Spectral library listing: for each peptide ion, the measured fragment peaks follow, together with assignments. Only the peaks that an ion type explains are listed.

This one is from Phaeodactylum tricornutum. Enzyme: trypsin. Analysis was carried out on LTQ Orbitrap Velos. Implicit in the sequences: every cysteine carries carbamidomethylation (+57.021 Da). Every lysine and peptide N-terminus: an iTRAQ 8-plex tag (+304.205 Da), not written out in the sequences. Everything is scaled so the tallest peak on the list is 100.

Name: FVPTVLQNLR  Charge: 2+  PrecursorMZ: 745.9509
[
101.071 : 6 (Imm-Q)
158.091 : 6 (y1-NH3)
171.113 : 7 (internal-PT-CO)
175.119 : 40 (y1)
181.097 : 9 (internal-PT-H2O)
197.128 : 6 (internal-VP)
199.107 : 13 (internal-PT)
242.150 : 7 (internal-LQ)
243.110 : 6 (internal-QN)
280.165 : 14 (internal-VPT-H2O)
288.202 : 8 (y2)
298.176 : 20 (internal-VPT)
356.194 : 9 (internal-LQN)
385.221 : 10 (y3-NH3)
411.258 : 13 (internal-PTVL)
424.283 : 28 (a1)
452.279 : 91 (b1)
523.353 : 12 (a2)
530.303 : 7 (y4)
539.320 : 6 (internal-PTVLQ)
551.346 : 23 (b2)
626.357 : 5 (y5-NH3)
643.391 : 10 (y5)
653.361 : 5 (internal-PTVLQN)
742.458 : 5 (y6)
749.445 : 6 (b4)
843.503 : 11 (y7)
923.532 : 9 (y8-NH3)
940.557 : 100 (y8)
1039.625 : 31 (y9)
]
How sure: secure

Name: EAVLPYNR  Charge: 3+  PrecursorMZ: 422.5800
[
136.076 : 3 (Imm-Y)
175.118 : 8 (y1)
275.142 : 34 (y4++)
289.161 : 3 (y2)
331.685 : 11 (y5++)
434.255 : 8 (b1)
452.227 : 7 (y3)
505.289 : 40 (b2)
549.278 : 100 (y4)
576.373 : 4 (a3)
604.358 : 67 (b3)
662.362 : 17 (y5)
717.443 : 9 (b4)
]
How sure: probable

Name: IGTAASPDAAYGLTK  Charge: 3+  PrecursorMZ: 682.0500
[
136.075 : 53 (Imm-Y)
213.087 : 11 (internal-PD)
221.092 : 4 (internal-YG)
284.124 : 18 (internal-PDA)
300.120 : 3 (internal-SPD)
305.209 : 7 (cleaved tag)
333.227 : 4 (y3++)
334.176 : 3 (internal-YGL)
352.732 : 4 (y4-H2O++)
355.160 : 7 (internal-PDAA)
371.155 : 4 (internal-ASPD)
418.292 : 9 (b1)
434.264 : 5 (y5-H2O++)
443.269 : 21 (y5++)
451.314 : 45 (y1)
552.361 : 84 (y2)
576.361 : 4 (b3)
620.345 : 15 (y9++)
647.395 : 8 (b4)
665.446 : 29 (y3)
676.049 : 13 (parent-H2O+++)
704.457 : 6 (y4-H2O)
718.436 : 23 (b5)
722.467 : 100 (y4)
787.457 : 10 (b6-H2O)
805.468 : 55 (b6)
885.531 : 35 (y5)
956.566 : 9 (y6)
1017.548 : 15 (b8)
1088.587 : 15 (b9)
1141.618 : 3 (b10-H2O)
1142.635 : 3 (y8)
1159.619 : 69 (b10)
1379.705 : 8 (b12)
]
How sure: secure

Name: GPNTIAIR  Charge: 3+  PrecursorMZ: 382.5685
[
157.133 : 8 (internal-IA-CO)
158.092 : 3 (y1-NH3)
175.119 : 31 (y1)
185.128 : 5 (internal-IA)
212.104 : 7 (internal-PN)
236.666 : 2 (y4++)
271.176 : 6 (y2-NH3)
288.203 : 17 (y2)
305.210 : 6 (cleaved tag)
342.213 : 3 (y3-NH3)
359.240 : 81 (y3)
362.231 : 100 (b1)
384.224 : 2 (y7-NH3++)
472.323 : 31 (y4)
555.360 : 4 (y5-H2O)
573.380 : 15 (y5)
646.382 : 3 (a4)
656.363 : 6 (b4-H2O)
669.403 : 23 (y6-H2O)
670.390 : 13 (y6-NH3)
674.374 : 7 (b4)
687.412 : 14 (y6)
]
How sure: secure

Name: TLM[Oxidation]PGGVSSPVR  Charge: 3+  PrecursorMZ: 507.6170
[
155.081 : 10 (internal-PG)
157.097 : 7 (internal-GV)
175.119 : 16 (y1)
212.103 : 10 (internal-PGG)
311.170 : 3 (internal-PGGV)
354.213 : 8 (y3-NH3)
371.239 : 7 (y3)
406.257 : 39 (b1)
428.238 : 13 (y9++)
440.262 : 7 (y4-H2O)
458.273 : 6 (y4)
486.286 : 27 (parent-CH4SO+++)
491.344 : 8 (a2)
501.330 : 16 (b2-H2O)
519.341 : 90 (b2)
545.305 : 40 (y5)
602.380 : 11 (b3-CH4SO)
644.371 : 8 (y6)
666.375 : 32 (b3)
701.394 : 35 (y7)
758.415 : 38 (y8)
837.456 : 7 (y9-H2O)
855.467 : 100 (y9)
877.478 : 4 (b6)
]
How sure: secure